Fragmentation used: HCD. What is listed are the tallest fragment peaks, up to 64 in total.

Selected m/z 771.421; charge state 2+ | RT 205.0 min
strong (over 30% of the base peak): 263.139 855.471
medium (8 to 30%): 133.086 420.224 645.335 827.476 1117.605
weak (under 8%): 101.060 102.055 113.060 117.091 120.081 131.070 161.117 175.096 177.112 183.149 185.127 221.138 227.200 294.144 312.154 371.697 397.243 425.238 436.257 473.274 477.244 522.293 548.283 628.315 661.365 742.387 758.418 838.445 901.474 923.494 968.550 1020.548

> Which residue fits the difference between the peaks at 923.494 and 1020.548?
That is a gap of 97.054, so it matches proline (P) (residue mass 97.053).

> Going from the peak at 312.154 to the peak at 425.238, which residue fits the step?
The separation is 113.084, consistent with leucine or isoleucine (L/I) at residue mass 113.084.

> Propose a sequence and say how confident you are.
[Gln->pyro-Glu]-QSILPPPQGPAPIPF [99%]

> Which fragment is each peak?
immonium F = 120.081; y2 = 263.139; b3-H2O = 294.144; b3 = 312.154; a4 = 397.243; int PPPQ = 420.224; b4 = 425.238; y4 = 473.274; int PPPQG = 477.244; b5 = 522.293; int PPQGPA = 548.283; b9 = 901.474; y9 = 923.494; y10 = 1020.548; y11 = 1117.605

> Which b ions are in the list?
b3, b4, b5 and b9.

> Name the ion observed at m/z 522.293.
m/z 522.293 = b5; the first 5 residues (QSILP), charge 1+.

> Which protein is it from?
Epidermal growth factor receptor kinase substrate 8-like protein 2 (EPS8L2, Q9H6S3), residues 196 to 210.